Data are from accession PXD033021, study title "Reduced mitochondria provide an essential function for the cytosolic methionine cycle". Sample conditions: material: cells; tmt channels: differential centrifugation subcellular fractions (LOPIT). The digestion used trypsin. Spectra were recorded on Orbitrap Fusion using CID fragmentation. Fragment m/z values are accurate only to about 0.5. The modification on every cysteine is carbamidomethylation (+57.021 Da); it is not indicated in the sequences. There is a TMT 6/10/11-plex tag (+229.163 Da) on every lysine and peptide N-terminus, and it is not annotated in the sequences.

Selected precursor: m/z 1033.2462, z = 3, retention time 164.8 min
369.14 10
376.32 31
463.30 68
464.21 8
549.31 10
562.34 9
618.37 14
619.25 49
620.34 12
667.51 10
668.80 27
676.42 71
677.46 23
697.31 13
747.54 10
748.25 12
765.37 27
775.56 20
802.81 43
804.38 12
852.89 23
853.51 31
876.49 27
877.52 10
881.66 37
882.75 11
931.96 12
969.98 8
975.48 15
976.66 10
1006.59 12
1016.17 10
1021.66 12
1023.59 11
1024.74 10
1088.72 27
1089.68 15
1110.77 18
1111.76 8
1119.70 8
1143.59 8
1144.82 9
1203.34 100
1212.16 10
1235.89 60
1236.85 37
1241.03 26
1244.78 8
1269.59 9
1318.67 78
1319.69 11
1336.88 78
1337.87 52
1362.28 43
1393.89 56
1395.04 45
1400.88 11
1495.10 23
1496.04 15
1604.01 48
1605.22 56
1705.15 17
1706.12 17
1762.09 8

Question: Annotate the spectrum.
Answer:
376.32 y1
463.30 y2
464.21 y2 13C
549.31 b3
562.34 y3
618.37 b4-H2O or b9++
619.25 y4
620.34 y4 13C
676.42 y5
677.46 y5 13C
747.54 b5-H2O
748.25 y13++
765.37 b5
775.56 y6
802.81 b13++
852.89 b14++
876.49 y7
877.52 y7 13C
881.66 y16++
931.96 y17++
975.48 b7
976.66 b7 13C
1006.59 y8-NH3
1023.59 y8
1088.72 b8
1089.68 b8 13C
1110.77 y9
1235.89 b9
1236.85 b9 13C
1318.67 b24++
1336.88 b10
1337.87 b10 13C
1393.89 y12
1395.04 y12 13C
1495.10 y13
1496.04 y13 13C
1604.01 b13
1705.15 b14
1706.12 b14 13C
1762.09 y16

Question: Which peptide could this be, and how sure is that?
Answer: FTASEPLLFTPAVTPSVSFTVGGVSK
Confidence: 99%

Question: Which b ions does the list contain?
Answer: b3, b5, b7, b8, b9, b10, b13, b14 and b24.

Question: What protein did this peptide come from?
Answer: Outer membrane protein (PAPYR_5865, A0ABQ8UGU1), residues 5270 to 5295.

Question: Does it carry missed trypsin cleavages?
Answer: The peptide contains none.